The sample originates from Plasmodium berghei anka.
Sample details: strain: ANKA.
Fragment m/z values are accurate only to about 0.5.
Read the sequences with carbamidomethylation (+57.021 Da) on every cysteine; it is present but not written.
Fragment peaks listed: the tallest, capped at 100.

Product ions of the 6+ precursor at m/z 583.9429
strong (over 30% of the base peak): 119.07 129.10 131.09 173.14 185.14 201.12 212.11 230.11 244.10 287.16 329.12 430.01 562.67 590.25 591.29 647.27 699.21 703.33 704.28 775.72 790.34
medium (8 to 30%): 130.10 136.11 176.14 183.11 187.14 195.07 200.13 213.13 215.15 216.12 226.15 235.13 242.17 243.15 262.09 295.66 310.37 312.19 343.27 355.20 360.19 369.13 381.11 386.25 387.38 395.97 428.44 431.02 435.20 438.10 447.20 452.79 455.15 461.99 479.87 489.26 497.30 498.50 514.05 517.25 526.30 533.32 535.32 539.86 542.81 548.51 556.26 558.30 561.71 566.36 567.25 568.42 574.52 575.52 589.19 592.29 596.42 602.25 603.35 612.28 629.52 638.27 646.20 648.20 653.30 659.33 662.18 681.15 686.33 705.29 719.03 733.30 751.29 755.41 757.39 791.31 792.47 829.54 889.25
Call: not identified
Measured neutral mass: 3497.614 Da